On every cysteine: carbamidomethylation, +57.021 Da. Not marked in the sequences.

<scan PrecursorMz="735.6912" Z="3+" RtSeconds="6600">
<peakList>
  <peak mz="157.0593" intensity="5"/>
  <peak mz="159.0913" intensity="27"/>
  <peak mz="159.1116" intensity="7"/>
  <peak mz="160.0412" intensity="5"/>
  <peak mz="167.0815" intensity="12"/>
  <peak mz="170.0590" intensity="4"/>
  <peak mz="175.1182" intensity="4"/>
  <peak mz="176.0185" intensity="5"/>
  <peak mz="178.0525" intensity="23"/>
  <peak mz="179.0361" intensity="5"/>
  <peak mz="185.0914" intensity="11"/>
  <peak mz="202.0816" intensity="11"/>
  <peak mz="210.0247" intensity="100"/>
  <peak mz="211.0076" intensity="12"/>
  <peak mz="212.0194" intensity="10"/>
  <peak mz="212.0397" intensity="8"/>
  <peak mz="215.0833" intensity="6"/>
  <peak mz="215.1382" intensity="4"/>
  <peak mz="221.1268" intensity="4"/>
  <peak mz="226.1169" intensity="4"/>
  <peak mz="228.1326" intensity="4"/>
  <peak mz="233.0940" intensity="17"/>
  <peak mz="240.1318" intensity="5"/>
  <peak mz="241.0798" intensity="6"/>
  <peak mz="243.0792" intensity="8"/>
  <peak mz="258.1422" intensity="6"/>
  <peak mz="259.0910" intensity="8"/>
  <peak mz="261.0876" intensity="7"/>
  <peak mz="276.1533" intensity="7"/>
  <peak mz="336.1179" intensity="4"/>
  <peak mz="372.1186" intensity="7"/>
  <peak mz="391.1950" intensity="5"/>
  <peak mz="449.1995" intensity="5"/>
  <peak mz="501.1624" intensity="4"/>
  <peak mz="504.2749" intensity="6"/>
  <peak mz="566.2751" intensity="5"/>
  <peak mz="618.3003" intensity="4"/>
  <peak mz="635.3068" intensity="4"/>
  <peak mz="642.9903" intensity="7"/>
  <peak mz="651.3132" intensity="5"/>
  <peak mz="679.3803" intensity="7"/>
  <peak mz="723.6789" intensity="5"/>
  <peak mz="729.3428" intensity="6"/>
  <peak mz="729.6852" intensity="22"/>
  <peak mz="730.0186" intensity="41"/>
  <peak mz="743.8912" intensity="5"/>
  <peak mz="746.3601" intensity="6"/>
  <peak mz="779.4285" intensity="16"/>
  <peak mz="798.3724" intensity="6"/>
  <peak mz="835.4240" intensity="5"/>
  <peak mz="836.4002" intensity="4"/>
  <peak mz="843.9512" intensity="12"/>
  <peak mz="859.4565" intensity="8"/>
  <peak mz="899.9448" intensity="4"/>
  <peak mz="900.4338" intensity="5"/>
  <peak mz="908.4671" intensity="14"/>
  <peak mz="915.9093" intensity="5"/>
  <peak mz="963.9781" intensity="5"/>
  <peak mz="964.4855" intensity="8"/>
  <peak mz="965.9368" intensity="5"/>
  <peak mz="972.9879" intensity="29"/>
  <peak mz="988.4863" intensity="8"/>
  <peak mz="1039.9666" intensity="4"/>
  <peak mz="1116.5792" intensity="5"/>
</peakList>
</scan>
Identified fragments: y2+ at 276.1533; y4+ at 504.2749; y5+ at 618.3003; y6+ at 746.3601; y7+ at 859.4565; y8+ at 988.4863; y9+ at 1116.5792; y11++ at 679.3803; y12++ at 743.8912; y13++ at 779.4285; y14++ at 843.9512; y15++ at 908.4671; y16++ at 972.9879; b2+ at 261.0876; b15++ at 915.9093; y2-H2O+ at 258.1422; y6-NH3+ at 729.3428; y14-NH3++ at 835.4240; y15-NH3++ at 899.9448; y16-H2O++ at 963.9781; y16-NH3++ at 964.4855; b2-H2O+ at 243.0792; b3-H2O+ at 372.1186; b4-H2O+ at 501.1624; a2+ at 233.0940; parent-H2O+++ at 729.6852; parent-NH3+++ at 730.0186; internal-EE-H2O at 241.0798; internal-EE at 259.0910
Ranked matches:
- EMEEEAEKLKELQNEVEK: secure
Matched intensity: 46%
Bond coverage: 14 of 17
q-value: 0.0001

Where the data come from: The study covers Homo sapiens and Mus musculus. Proteins were proteolysed with trypsin. Spectra from Q Exactive.